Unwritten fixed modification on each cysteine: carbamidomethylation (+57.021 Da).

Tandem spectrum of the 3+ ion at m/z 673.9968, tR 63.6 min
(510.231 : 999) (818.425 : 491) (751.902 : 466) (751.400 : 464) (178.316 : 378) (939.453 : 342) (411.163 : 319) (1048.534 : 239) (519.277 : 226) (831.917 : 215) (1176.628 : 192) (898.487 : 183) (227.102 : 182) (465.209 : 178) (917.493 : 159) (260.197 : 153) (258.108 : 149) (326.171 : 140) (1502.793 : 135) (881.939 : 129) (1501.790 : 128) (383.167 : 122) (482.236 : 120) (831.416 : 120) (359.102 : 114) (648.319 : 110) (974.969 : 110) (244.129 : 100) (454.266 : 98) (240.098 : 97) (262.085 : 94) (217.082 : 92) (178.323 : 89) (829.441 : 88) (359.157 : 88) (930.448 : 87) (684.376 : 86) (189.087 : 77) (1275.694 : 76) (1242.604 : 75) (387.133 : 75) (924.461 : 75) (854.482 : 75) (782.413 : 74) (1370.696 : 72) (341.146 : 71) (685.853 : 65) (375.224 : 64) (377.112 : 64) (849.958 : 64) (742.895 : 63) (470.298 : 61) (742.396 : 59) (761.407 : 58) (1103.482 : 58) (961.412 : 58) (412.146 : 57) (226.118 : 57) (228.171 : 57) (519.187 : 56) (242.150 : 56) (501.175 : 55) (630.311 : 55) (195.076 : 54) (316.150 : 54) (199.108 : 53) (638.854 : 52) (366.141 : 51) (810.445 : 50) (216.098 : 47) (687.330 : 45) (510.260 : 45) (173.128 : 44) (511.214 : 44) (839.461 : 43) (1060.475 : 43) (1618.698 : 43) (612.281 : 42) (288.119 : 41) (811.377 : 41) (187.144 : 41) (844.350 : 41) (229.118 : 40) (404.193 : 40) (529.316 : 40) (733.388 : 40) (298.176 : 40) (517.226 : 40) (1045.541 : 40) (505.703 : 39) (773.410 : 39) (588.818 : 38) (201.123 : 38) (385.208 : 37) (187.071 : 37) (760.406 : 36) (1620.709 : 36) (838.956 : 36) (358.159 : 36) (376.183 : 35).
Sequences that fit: {"AADTCPEVKMVGLEGSDKL": "99%"}
Theoretical neutral mass: 2018.9653 Da
Intensity explained: 51%
Bonds covered: 15 of 18
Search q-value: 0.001
Precursor neutral mass: 2018.969 Da
Specificity: one end was not made by the enzyme
Residues the ladder does not order: P6-E7, G15-S16, K18-L19
Identified fragments: y2 260.20, y3 375.22, y5 519.28, y6 648.32, y7 761.41, y8 818.43, y9 917.49, y10 1048.53, y11 1176.63, y11 2+ 588.82, y12 1275.69, y14 1501.79, y14 2+ 751.40, y15 2+ 831.42, y16 2+ 881.94, y17 2+ 939.45, y18 2+ 974.97, b3 258.11, b4 359.16, b5 519.19, b8 844.35, b10 1103.48, y6-H2O 630.31, y6-NH3 2+ 316.15, y14-H2O 2+ 742.40, y17-H2O 2+ 930.45, b3-H2O 240.10, b4-H2O 341.15, b5-H2O 501.18, int. ADT 288.12, int. PEV 326.17, int. DTC-H2O 359.10, int. DTC 377.11, int. CPE 387.13, int. PEVK 454.27, int. PEVKMV 684.38, y14-H2O 2+ M+1 742.90, y14 2+ M+1 751.90, y15 2+ M+1 831.92, y14 M+1 1502.79

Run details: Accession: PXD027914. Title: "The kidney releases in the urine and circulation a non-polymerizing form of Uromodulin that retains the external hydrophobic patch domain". The sample is from Homo sapiens. Sample conditions: method: Orbitrap Fusion Lumos, chymotrypsin digest, EThcD. Digested with chymotrypsin. Fragmentation method: HCD.